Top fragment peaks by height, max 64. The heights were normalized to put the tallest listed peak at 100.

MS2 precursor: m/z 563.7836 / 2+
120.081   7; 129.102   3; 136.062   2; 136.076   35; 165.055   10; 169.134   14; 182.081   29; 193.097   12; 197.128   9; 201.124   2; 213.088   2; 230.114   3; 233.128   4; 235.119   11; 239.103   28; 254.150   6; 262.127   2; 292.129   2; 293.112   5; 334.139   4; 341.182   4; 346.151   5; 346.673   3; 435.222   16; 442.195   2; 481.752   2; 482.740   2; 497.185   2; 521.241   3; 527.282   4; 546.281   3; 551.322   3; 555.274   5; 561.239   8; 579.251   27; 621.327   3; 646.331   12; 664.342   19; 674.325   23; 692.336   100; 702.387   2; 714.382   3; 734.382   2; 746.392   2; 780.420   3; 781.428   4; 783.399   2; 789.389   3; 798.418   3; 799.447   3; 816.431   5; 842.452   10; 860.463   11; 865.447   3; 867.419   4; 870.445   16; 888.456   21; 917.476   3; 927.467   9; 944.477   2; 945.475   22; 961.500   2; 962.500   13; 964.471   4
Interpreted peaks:
ion	m/z
y1 +Y	182.081
y2 +G	239.103
y4 +PV	435.222
b2 +HP	235.119
b5 +ETN	579.251
b6 +L	692.336
b6^2+	346.673
b7 +P	789.389
b8 +V	888.456
b9 +G	945.475
b3-H2O	346.151
b5-H2O	561.239
b6-H2O	674.325
b8-H2O	870.445
b9-H2O	927.467
a6	664.342
a8	860.463
internal PV-CO	169.134
internal PV	197.128
internal PVG	254.150
internal PETN	442.195
internal PETNL	555.274
imm(Y)	136.076
Assignment: HPETNLPVGY (confidence 99%)
Mods: none | Formula: C51H75N13O16 | Matched intensity: 71% | Source protein: Phospholipid scramblase 1 (PLSCR1, O15162) | Species: Homo sapiens | Order not shown by the fragments: H1-P2, E3-N5

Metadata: The sample was taken from Homo sapiens. Sample details: strain: C1R.B*35:01; material: B-lymphoblastoid cells; genotype: transfected with HLA-B*35:01; treatment: uninfected; extract: HLA class I peptides immunopurified with W6/32 antibody; fraction: pool 5. Enzyme field: none; sample not digested. The mass spectrometer used for acquisition was Q Exactive.